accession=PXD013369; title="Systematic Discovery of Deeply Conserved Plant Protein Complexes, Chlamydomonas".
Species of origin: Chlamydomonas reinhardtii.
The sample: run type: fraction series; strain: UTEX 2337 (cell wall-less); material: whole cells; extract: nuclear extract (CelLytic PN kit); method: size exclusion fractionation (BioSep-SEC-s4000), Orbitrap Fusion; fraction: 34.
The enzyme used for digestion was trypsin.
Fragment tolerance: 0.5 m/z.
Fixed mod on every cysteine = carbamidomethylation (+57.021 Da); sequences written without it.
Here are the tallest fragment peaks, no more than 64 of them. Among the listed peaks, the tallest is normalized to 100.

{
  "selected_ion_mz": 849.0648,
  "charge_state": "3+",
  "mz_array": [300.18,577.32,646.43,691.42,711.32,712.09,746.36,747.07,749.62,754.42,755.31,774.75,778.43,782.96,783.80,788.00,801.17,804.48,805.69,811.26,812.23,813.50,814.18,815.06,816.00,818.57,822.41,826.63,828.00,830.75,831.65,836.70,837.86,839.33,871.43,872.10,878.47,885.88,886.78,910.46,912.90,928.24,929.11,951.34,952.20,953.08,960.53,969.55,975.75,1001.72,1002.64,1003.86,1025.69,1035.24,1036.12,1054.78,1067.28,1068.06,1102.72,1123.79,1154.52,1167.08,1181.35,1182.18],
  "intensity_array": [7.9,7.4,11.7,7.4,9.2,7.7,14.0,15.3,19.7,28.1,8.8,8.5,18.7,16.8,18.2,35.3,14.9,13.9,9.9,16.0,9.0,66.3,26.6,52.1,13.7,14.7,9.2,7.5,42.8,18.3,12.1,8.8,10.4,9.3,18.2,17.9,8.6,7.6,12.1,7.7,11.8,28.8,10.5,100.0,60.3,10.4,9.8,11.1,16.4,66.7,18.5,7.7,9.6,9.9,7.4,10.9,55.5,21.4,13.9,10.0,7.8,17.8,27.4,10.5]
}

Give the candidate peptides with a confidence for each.
#1 ALDIMFLLHAEHEM[Oxidation]NCSTAAVR (confidence 0.99)

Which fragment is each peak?
b3 300.18 | y11^2 646.43 | b6 691.42 | y13^2 or y7-18 746.36 | y19^3 749.62 | y20^3 788.00 | b7 804.48 | y14^2 815.06 | y15^2 871.43 | y8 878.47 | y16^2 928.24 | y17^2 1001.72 | y18^2 1067.28 | y19^2 1123.79 | y10 1154.52 | y20^2 1181.35

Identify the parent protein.
Citrate synthase (CHLRE_03g149100v5, A0A2K3DVJ7), residues 261 to 282.

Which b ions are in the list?
b3, b6 and b7.